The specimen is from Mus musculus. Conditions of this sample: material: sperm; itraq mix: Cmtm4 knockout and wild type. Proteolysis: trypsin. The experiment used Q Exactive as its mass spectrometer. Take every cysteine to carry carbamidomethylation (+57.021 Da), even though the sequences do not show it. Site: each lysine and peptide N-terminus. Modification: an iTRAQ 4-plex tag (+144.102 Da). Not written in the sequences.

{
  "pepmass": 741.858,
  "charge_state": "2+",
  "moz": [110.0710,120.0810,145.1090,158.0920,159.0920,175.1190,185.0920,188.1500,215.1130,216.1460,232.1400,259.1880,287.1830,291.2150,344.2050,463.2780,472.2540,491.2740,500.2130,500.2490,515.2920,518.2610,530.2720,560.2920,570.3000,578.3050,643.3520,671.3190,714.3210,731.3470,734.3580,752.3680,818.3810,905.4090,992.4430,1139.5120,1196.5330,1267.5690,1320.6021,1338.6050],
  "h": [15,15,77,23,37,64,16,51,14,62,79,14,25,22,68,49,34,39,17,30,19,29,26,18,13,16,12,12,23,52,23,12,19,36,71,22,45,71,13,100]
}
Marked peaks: 175.1190 [y1 +R]; 232.1400 [y2 +G]; 731.3470 [y6]; 818.3810 [y7 +S]; 905.4090 [y8 +S]; 992.4430 [y9 +S]; 1139.5120 [y10 +F]; 1196.5330 [y11 +G]; 1267.5690 [y12 +A]; 216.1460 [b1 +A]; 287.1830 [b2 +A]; 344.2050 [b3 +G]; 491.2740 [b4 +F]; 578.3050 [b5 +S]; 752.3680 [b7 +SS]; 158.0920 [y1-NH3]; 215.1130 [y2-NH3]; 714.3210 [y6-NH3]; 560.2920 [b5-H2O]; 734.3580 [b7-H2O]; 188.1500 [a1]; 259.1880 [a2]; 463.2780 [a4]; 185.0920 [SP internal]; 500.2130 [PSWE internal]; 120.0810 [immonium F]; 159.0920 [immonium W]; 145.1090 [whole tag]
Shortlist:
* AAGFSSSPSWEGR - confident, 99%
Modifications: only the fixed ones
Monoisotopic mass: 1481.7021 Da
Matched intensity: 76%
Cleavages seen: 9 of 12
Source protein: ATP-dependent RNA helicase DHX29 (Dhx29, Q6PGC1)
Species: Mus musculus